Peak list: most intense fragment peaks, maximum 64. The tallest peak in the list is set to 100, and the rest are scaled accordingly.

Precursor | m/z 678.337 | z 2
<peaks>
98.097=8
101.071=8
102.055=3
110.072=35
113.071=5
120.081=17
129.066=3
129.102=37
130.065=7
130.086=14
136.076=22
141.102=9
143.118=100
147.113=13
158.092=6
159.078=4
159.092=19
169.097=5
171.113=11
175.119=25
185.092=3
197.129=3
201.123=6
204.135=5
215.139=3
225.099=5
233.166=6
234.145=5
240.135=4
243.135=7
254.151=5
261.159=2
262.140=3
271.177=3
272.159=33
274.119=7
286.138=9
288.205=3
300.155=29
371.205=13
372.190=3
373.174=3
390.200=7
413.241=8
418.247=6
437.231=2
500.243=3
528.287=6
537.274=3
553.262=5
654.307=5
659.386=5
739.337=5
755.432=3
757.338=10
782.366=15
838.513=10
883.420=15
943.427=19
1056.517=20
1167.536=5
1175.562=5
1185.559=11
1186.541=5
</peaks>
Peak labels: {"y1 +K": 147.113, "y2 +S": 234.145, "y3 +H": 371.205, "y4 +E": 500.243, "y6 +EQ": 757.338, "y7 +W": 943.427, "y8 +L": 1056.517, "y9 +E": 1185.559, "b1 +[Carbamidomethyl]-I": 171.113, "b2 +E": 300.155, "b3 +L": 413.241, "y1-18": 129.102, "y1-17": 130.086, "y6-18": 739.337, "y9-18": 1167.536, "b8-17^2": 553.262, "a1": 143.118, "a2": 272.159, "int EL-28": 215.139, "int HS": 225.099, "int EL": 243.135, "imm. Q": 101.071, "imm. E": 102.055, "imm. H": 110.072, "imm. W": 159.092}
ID: [Carbamidomethyl]-IELWEQEHSK
Match confidence: 85%
Elemental formula: C60H90N16O20
Theoretical neutral mass: 1354.6517 Da
Matched intensity: 62%
Bonds covered: 8 of 9
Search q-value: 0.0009
Species: Homo sapiens
Neutral mass: 1354.659 Da
Residues whose order the peaks leave open: E5-Q6

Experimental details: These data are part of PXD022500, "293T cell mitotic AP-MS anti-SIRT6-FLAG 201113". The sample is from Homo sapiens. Paclitaxel-arrested 293T cells lysed, anti-FLAG immunoprecipitation, SDS-PAGE, in-gel tryptic digestion; nano-LC C18 120 min gradient, Q Exactive HF-X DDA, ion trap CID MS/MS; Sequest HT/Proteome Discoverer and SAINT scoring. Sample conditions: strain: HEK293T; material: cells; treatment: paclitaxel (mitotic arrest); time: mitosis; medium: DMEM with 10% fetal bovine serum; extract: anti-FLAG immunoprecipitation, in-gel digest. Digestion enzyme: trypsin. Ions fragmented via HCD.